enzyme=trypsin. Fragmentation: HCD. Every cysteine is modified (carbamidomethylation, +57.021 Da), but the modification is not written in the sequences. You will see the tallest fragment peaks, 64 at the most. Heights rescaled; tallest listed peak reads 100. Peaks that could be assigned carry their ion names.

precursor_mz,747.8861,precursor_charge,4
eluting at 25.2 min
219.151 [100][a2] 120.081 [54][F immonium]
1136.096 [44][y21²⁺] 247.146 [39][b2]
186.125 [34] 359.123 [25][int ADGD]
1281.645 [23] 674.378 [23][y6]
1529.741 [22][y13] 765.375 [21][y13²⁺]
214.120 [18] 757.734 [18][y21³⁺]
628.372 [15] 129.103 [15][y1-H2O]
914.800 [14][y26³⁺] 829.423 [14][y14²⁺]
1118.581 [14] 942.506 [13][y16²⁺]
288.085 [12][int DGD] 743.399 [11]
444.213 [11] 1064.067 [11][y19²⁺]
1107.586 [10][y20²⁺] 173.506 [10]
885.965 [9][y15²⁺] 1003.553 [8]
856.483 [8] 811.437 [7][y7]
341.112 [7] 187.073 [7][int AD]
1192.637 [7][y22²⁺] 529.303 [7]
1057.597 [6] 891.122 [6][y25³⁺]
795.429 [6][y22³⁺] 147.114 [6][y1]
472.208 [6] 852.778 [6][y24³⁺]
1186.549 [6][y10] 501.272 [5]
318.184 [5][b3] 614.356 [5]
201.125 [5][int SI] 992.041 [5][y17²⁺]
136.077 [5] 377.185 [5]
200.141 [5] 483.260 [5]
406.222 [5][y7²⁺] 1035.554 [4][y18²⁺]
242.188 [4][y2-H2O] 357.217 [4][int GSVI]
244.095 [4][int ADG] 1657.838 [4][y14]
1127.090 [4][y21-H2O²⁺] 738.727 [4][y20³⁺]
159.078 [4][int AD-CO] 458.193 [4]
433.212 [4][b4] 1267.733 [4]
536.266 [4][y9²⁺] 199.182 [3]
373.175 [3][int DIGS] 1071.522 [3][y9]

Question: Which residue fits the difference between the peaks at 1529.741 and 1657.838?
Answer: Difference 128.097, in line with lysine (K) (residue mass 128.095).

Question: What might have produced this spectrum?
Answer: FVADGDIGSGSVIIKPFVDMEHPETSIK
Certainty: 99%
Runners-up: -

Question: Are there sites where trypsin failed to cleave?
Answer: There are none.